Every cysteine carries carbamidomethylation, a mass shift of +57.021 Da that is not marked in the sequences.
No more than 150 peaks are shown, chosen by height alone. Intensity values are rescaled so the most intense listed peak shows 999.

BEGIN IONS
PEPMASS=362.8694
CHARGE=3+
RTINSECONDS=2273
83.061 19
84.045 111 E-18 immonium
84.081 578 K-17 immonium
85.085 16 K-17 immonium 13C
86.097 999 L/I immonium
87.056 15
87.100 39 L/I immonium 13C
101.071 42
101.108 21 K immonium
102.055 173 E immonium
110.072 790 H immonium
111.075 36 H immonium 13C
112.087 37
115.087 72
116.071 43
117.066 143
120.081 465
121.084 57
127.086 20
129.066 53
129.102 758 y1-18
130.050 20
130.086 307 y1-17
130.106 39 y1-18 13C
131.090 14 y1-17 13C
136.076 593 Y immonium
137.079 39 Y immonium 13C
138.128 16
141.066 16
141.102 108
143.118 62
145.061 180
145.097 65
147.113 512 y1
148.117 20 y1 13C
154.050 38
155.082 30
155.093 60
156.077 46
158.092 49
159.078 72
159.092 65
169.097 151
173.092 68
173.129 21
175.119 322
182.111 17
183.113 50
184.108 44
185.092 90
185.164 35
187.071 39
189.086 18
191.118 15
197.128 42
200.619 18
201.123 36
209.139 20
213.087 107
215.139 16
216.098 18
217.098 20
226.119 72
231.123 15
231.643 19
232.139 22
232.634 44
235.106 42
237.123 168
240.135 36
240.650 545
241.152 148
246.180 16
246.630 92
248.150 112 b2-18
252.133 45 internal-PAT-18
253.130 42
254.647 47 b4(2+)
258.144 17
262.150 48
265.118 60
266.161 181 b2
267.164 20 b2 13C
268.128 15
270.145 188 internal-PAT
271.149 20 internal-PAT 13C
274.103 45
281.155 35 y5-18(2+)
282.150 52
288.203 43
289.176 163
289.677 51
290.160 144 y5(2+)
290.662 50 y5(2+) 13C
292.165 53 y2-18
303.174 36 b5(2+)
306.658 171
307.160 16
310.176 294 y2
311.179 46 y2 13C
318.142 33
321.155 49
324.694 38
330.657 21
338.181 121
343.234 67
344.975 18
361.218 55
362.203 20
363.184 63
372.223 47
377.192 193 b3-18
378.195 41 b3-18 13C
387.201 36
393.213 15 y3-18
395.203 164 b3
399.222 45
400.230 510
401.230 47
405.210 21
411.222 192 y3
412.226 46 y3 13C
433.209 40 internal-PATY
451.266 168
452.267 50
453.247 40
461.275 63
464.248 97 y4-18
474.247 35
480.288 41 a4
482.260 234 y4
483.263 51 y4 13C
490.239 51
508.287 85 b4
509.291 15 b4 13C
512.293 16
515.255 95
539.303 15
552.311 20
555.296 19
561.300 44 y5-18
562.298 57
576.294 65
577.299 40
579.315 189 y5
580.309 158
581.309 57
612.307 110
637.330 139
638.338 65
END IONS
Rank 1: HKELPATYK
Match confidence: 0.99
Other possibilities: none close
Modified residues: none; Calculated monoisotopic mass: 1085.5869 Da; Precursor error: -0.5 ppm; Bonds covered: 7 of 8; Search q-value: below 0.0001; Precursor neutral mass: 1085.586 Da; Residues whose order the peaks leave open: H1-K2

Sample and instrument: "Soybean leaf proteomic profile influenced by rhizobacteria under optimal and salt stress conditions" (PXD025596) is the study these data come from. Sample origin: Glycine max. The sample: material: leaf; setting: growth chamber, vermiculite; time: 28 days after planting. The proteins underwent trypsin digestion. Spectra from Q Exactive HF.